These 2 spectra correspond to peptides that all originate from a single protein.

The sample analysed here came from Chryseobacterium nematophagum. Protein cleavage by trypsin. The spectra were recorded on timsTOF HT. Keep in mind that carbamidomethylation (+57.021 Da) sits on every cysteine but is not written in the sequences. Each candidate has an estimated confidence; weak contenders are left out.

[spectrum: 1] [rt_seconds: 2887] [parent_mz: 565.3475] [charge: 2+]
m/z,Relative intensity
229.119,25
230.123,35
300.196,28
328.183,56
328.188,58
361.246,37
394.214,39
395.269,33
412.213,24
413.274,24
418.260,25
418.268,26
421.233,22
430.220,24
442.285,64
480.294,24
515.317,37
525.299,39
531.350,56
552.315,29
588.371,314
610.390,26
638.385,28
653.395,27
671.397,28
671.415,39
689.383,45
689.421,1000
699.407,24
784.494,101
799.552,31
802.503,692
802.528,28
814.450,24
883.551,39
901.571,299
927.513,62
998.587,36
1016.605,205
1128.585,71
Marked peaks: y7 at 689.421, y8 at 802.503, y6 at 588.371, y9 at 901.571, y10 at 1016.605, y8-H2O at 784.494, y9-H2O 2+ at 442.285, b3 at 328.188, y5 at 531.350, y7-H2O at 671.415, y3 at 361.246, y10-H2O at 998.587, a3 at 300.196, y4 at 418.268, b2 at 229.119
Assignment: LDVLTGLGTLK (confidence 0.99)

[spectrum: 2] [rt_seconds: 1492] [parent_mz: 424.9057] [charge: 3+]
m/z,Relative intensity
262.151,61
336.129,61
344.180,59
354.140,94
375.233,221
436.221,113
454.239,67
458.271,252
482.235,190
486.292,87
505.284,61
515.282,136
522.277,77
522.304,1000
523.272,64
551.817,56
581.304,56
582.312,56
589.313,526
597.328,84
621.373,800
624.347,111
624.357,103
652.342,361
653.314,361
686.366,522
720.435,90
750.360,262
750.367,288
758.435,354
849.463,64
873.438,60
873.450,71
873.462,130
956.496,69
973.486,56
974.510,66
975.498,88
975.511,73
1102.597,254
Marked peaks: y4 at 522.304, y5 at 621.373, b6 at 652.342, y6 at 758.435, y9 at 1102.597, y3 at 375.233, int(KTDH) at 482.235, b5 at 515.282, y7 at 873.462, a6 at 624.347, int(TDH) at 354.140, y8 iso1 at 975.511, y8-H2O at 956.496, y8 at 974.510, y2 at 262.151, int(TDH-H2O) at 336.129, y4-NH3 at 505.284
Assignment: GLKTDHVFISR (confidence 0.99)

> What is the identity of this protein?
Adenylosuccinate synthetase (purA, A0A3M7L9B8).

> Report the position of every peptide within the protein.
GLKTDHVFISR (90-100), LDVLTGLGTLK (331-341).

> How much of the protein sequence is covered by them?
22 of its 428 residues (5%).